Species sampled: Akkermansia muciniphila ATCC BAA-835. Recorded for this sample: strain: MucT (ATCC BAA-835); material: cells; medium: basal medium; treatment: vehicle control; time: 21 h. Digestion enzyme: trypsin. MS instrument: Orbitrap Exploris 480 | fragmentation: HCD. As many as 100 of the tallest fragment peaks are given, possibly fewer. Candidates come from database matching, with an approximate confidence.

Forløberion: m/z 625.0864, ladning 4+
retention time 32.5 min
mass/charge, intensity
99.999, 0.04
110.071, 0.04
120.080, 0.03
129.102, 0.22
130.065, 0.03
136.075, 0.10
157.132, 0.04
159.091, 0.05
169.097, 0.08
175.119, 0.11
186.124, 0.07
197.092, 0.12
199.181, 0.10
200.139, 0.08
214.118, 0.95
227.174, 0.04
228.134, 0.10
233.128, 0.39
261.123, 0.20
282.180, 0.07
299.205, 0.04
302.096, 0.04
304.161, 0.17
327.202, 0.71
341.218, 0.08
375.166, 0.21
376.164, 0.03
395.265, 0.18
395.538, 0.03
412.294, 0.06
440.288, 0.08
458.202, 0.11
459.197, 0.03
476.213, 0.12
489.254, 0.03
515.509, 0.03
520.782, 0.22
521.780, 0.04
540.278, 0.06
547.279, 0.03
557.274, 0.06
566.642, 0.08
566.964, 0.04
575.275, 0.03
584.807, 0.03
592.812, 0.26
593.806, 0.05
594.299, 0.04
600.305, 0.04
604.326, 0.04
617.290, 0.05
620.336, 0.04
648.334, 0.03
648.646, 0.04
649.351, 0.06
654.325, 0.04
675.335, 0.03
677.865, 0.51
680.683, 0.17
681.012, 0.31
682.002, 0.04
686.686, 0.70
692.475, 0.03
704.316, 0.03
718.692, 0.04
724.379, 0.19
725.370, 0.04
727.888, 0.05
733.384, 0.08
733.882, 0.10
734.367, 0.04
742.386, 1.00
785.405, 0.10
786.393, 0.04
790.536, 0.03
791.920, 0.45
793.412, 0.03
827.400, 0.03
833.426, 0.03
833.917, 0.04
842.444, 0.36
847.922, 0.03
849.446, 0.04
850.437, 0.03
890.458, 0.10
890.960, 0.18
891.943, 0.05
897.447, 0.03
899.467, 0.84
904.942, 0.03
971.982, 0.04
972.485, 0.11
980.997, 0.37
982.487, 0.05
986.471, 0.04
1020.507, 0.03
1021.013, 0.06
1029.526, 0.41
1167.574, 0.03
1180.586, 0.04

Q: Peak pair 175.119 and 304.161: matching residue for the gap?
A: Gap 129.042: glutamate (E), residue mass 129.043.

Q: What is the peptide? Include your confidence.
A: VNLIPYNTVEGLPWKRPSEER
Match confidence: very strong

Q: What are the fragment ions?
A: 136.075 = imm. Y; 159.091 = imm. W; 175.119 = y1; 186.124 = a2; 197.092 = b2-NH3; 199.181 = internal-LI-CO; 200.139 = internal-NL-CO; 214.118 = b2; 227.174 = internal-LI; 228.134 = internal-NL; 233.128 = internal-PY-CO; 261.123 = internal-PY; 299.205 = a3; 304.161 = y2; 327.202 = b3; 341.218 = internal-NLI; 375.166 = internal-PYN; 412.294 = a4; 440.288 = b4; 476.213 = internal-PYNT; 592.812 = y9 2+; 617.290 = y5; 649.351 = y10 2+; 677.865 = y11 2+; 686.686 = y17 3+; 724.379 = y18 3+; 733.384 = y12-H2O 2+; 733.882 = y12-H2O 2+ isotope; 742.386 = y12 2+; 791.920 = y13 2+; 842.444 = y14 2+; 890.458 = y15-H2O 2+; 890.960 = y15-NH3 2+; 899.467 = y15 2+; 972.485 = y16-NH3 2+; 980.997 = y16 2+; 1021.013 = y17-NH3 2+; 1029.526 = y17 2+

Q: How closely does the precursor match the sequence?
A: Theoretical m/z = 625.0854, thus error = +1.6 ppm.

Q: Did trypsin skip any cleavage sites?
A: Missed sites: 1, after K15.